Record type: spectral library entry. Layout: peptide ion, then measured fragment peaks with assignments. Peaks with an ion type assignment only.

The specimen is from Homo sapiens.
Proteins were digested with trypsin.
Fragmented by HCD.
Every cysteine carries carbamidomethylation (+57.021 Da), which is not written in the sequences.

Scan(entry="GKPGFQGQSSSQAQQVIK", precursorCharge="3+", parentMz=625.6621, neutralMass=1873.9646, peak_list={129.102: (999, "y1-H2O"), 130.086: (143, "y1-NH3"), 147.113: (295, "y1"), 169.097: (33, "b2-NH3"), 186.088: (58, "internal QG"), 186.124: (569, "b2"), 213.159: (77, "internal VI"), 216.097: (96, "internal QS"), 260.196: (130, "y2"), 302.150: (33, "internal PGF"), 328.160: (34, "b7-NH3++"), 359.264: (55, "y3"), 430.208: (132, "internal PGFQ"), 487.323: (108, "y4"), 615.292: (148, "internal PGFQGQ"), 615.381: (113, "y5"), 686.419: (500, "y6"), 797.449: (84, "y7-NH3"), 800.403: (85, "b8"), 814.482: (194, "y7"), 836.925: (82, "y16-NH3++"), 845.429: (286, "y16++"), 884.482: (56, "y8-NH3"), 887.443: (32, "b9"), 901.509: (273, "y8"), 988.547: (134, "y9"), 1061.500: (55, "b11"), 1075.576: (154, "y10")})
Chance of being right: 99%

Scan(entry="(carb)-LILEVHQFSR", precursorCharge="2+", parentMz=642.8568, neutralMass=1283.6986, peak_list={101.071: (88, "imm Q"), 102.055: (82, "imm E"), 110.072: (183, "imm H"), 120.081: (584, "imm F"), 129.102: (736, "a1"), 157.097: (658, "b1"), 175.119: (320, "y1"), 199.180: (275, "internal IL-CO"), 215.140: (72, "internal LE-CO"), 227.175: (193, "internal IL"), 242.187: (159, "a2"), 243.133: (158, "internal LE"), 270.181: (999, "b2"), 337.672: (83, "y5++"), 356.217: (177, "internal ILE"), 383.266: (338, "b3"), 387.206: (169, "y6++"), 409.219: (171, "y3"), 442.723: (62, "y7-H2O++"), 451.728: (89, "y7++"), 508.268: (573, "y8++"), 512.308: (212, "b4"), 537.277: (387, "y4"), 564.813: (355, "y9++"), 634.342: (179, "p-NH3++"), 634.840: (256, "p-NH3++ isotope"), 674.336: (784, "y5"), 773.400: (492, "y6"), 902.445: (799, "y7"), 1015.533: (723, "y8")})
Chance of being right: 99%